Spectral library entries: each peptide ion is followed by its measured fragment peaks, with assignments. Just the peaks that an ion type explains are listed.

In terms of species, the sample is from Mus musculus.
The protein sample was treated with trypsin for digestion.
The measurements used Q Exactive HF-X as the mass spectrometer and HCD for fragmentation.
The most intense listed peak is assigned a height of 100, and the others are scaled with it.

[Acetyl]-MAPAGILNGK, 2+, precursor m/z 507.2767
x = 84.081 | I = 11 | annotation = immonium K-NH3; x = 86.097 | I = 100 | annotation = immonium L/I;
x = 141.102 | I = 27 | annotation = int. AP-CO; x = 146.063 | I = 14 | annotation = a1;
x = 169.097 | I = 22 | annotation = int. AP; x = 174.058 | I = 37 | annotation = b1;
x = 204.134 | I = 8 | annotation = y2; x = 226.119 | I = 9 | annotation = int. PAG;
x = 318.178 | I = 8 | annotation = y3; x = 339.202 | I = 6 | annotation = int. PAGI;
x = 385.232 | I = 59 | annotation = y8^2; x = 431.261 | I = 9 | annotation = y4;
x = 452.284 | I = 3 | annotation = int. PAGIL; x = 601.367 | I = 22 | annotation = y6;
x = 672.404 | I = 25 | annotation = y7; x = 769.457 | I = 19 | annotation = y8;
x = 840.487 | I = 2 | annotation = y9
Match probability: 99%

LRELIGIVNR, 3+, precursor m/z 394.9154
x = 84.045 | I = 2 | annotation = immonium E-H2O; x = 86.097 | I = 100 | annotation = immonium L/I;
x = 175.119 | I = 8 | annotation = y1; x = 272.135 | I = 3 | annotation = y2-NH3;
x = 289.162 | I = 5 | annotation = y2; x = 388.230 | I = 16 | annotation = y3;
x = 399.234 | I = 6 | annotation = b3; x = 484.324 | I = 5 | annotation = a4;
x = 512.319 | I = 13 | annotation = b4; x = 558.335 | I = 16 | annotation = y5;
x = 625.403 | I = 2 | annotation = b5; x = 682.424 | I = 10 | annotation = b6
Match probability: 99%

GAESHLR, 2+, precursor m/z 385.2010
x = 84.045 | I = 16 | annotation = immonium E-H2O; x = 86.097 | I = 45 | annotation = immonium L/I;
x = 101.072 | I = 100 | annotation = a2; x = 102.056 | I = 50 | annotation = immonium E;
x = 129.066 | I = 73 | annotation = b2; x = 175.120 | I = 90 | annotation = y1;
x = 256.651 | I = 21 | annotation = y4^2; x = 288.204 | I = 23 | annotation = y2;
x = 312.167 | I = 38 | annotation = y5-H2O^2; x = 356.692 | I = 16 | annotation = y6^2;
x = 425.262 | I = 23 | annotation = y3; x = 512.296 | I = 62 | annotation = y4;
x = 623.330 | I = 14 | annotation = y5-H2O; x = 641.339 | I = 58 | annotation = y5
Match probability: 99%